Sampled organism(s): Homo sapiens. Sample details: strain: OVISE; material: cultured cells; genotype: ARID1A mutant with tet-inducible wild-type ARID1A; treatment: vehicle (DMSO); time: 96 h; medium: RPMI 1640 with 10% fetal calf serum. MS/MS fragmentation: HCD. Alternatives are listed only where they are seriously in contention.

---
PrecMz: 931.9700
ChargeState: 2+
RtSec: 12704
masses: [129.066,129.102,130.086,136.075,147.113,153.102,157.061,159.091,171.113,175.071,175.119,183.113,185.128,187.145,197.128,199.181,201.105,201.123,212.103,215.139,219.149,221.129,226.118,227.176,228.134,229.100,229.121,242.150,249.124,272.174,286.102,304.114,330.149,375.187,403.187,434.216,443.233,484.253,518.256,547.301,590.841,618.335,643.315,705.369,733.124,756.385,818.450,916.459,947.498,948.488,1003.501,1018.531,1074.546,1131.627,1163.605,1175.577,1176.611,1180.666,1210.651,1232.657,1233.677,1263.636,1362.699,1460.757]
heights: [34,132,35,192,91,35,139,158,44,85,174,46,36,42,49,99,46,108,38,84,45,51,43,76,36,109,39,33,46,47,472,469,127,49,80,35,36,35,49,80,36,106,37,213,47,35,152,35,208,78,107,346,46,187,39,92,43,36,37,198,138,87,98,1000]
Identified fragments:
175.119: y1
434.216: y3
547.301: y4
618.335: y5
705.369: y6
818.450: y7
947.498: y8
1018.531: y9
1131.627: y10
1232.657: y11
1460.757: y13
175.071: b2
304.114: b3
403.187: b4
157.061: b2-H2O
286.102: b3-H2O
375.187: a4
183.113: int. LS-H2O
185.128: int. LA
187.145: int. TL-CO
197.128: int. VP
201.105: int. PM-CO
201.123: int. LS
215.139: int. TL
229.100: int. PM
330.149: int. PMT
443.233: int. PMTL
643.315: int. PMTLAE
Candidate: SSEVPMTLAELSALMQR
Certainty: 99%
Mods: none
Calculated monoisotopic mass: 1861.9278 Da
Precursor mass error: -1.2 ppm
Share of listed intensity explained: 67%
Protein: Zinc transporter ZIP4 (SLC39A4, Q6P5W5)
Position in protein: 214-230
Neutral mass: 1861.925 Da
Order taken from the database: P5-M6, M15-Q16